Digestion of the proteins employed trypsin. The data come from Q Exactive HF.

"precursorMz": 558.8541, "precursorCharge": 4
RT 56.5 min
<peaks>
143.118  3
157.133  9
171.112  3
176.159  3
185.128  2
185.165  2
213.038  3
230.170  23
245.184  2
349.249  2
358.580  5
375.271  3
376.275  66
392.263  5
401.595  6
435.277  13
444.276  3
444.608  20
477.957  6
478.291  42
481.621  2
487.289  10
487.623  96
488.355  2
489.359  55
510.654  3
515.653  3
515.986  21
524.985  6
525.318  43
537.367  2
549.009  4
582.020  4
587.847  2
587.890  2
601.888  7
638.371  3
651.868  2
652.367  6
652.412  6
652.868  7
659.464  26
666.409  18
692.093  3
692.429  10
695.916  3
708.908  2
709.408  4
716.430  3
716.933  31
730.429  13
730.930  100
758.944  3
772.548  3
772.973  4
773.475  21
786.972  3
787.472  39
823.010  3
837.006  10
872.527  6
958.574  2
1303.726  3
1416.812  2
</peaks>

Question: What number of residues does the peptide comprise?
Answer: Length: 11 residues.

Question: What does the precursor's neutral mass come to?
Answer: Neutral mass: 2231.387 Da; formula: (m/z − 1.00728) × 4.

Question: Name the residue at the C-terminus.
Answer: That is lysine (K).

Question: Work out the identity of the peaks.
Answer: 376.275 = y1 +K[TMT6plex]; 489.359 = y2 +L; 245.184 = y2^2; 659.464 = y4 +VA; 772.548 = y5 +L; 537.367 = b3^2 +[TMT6plex]-K[TMT6plex]K[TMT6plex]E; 358.580 = b3^3; 601.888 = b4^2 +E; 401.595 = b4^3; 666.409 = b5^2 +E; 444.608 = b5^3; 730.930 = b6^2 +E; 487.623 = b6^3; 787.472 = b7^2 +L; 525.318 = b7^3; 837.006 = b8^2 +V; 872.527 = b9^2 +A; 582.020 = b9^3; 143.118 = int(VA-CO); 157.133 = int(AL-CO); 171.112 = int(VA); 185.128 = int(AL); 230.170 = intact tag

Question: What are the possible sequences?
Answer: [TMT6plex]-K[TMT6plex]K[TMT6plex]EEEELVALK[TMT6plex]
Confidence: high

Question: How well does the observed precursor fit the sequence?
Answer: The theoretical value, m/z 558.8551, yields a relative error of -1.8 ppm.